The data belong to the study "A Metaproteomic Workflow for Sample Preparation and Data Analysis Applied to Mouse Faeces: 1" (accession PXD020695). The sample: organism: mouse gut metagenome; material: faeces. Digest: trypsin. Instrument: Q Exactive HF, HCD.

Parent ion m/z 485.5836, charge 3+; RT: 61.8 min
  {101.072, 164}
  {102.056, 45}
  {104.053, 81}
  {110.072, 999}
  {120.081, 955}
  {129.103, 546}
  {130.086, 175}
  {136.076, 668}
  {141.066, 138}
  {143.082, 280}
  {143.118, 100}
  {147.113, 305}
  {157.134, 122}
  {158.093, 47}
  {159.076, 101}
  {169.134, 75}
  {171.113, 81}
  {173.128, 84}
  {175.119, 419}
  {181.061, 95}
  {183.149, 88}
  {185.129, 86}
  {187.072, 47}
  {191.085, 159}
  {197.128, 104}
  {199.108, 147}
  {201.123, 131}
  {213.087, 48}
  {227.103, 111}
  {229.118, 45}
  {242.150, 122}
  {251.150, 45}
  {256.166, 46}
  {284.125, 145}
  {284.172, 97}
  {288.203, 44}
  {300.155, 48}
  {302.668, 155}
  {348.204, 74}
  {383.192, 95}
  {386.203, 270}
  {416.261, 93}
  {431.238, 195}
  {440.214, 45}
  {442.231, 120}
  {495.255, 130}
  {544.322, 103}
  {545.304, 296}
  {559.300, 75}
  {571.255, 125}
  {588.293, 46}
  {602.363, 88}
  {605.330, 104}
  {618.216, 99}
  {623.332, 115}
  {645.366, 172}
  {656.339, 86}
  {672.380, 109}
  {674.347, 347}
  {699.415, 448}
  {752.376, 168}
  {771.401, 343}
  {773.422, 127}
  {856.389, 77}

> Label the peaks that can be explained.
175.119 y1, 288.203 y2, 416.261 y3, 545.304 y4, 674.347 y5, 771.401 y6, 386.203 y6²⁺, 571.255 b6, 158.093 y1-NH3, 656.339 y5-H2O, 101.072 Imm-Q, 102.056 Imm-E, 104.053 Imm-M

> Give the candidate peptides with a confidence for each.
MPDAVGIPEEQLR
Chance of being right: 99%

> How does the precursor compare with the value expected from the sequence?
m/z (calc) = 485.5818; error = +3.7 ppm.

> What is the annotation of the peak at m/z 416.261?
Peak m/z 416.261 -> y3: the last 3 residues (QLR), charge 1+.

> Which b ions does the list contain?
b6.